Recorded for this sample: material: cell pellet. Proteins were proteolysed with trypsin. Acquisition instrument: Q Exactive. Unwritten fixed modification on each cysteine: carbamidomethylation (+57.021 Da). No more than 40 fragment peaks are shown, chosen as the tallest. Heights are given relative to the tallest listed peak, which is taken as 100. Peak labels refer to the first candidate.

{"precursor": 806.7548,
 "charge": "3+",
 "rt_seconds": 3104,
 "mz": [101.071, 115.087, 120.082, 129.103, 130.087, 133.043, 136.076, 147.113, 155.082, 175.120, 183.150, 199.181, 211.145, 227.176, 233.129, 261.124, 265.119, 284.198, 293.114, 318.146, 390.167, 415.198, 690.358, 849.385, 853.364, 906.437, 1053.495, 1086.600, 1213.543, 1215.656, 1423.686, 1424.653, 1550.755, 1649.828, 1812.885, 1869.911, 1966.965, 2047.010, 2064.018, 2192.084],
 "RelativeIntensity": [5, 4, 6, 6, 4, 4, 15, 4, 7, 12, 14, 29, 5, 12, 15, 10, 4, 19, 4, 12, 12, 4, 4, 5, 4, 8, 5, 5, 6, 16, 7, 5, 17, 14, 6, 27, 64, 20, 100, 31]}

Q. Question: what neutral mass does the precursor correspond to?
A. 2417.243 Da. Working: subtract the proton mass 1.00728 from the m/z, then multiply by 3.

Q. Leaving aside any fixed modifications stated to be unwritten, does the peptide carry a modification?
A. No, none.

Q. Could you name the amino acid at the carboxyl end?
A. Arginine, R.

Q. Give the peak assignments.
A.
* 175.120 = y1
* 1086.600 = y10
* 1215.656 = y11
* 1550.755 = y14
* 1649.828 = y15
* 1812.885 = y16
* 1869.911 = y17
* 1966.965 = y18
* 2064.018 = y19
* 2192.084 = y21
* 227.176 = b2
* 284.198 = b3
* 2047.010 = y19-NH3
* 199.181 = a2
* 155.082 = int PG
* 318.146 = int PGY
* 415.198 = int PPGY
* 101.071 = Imm-Q
* 136.076 = Imm-Y

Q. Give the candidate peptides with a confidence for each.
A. LIGAPPGYVGYDEGGQLTEAVRR
Posterior probability: 0.99

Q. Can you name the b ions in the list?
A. b2 and b3.

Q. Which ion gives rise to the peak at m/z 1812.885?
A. What appears at m/z 1812.885 is y16, namely the last 16 residues (YVGYDEGGQLTEAVRR), charge 1+.

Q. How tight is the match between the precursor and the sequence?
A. We calculate m/z 806.7519, so the error is +3.6 ppm.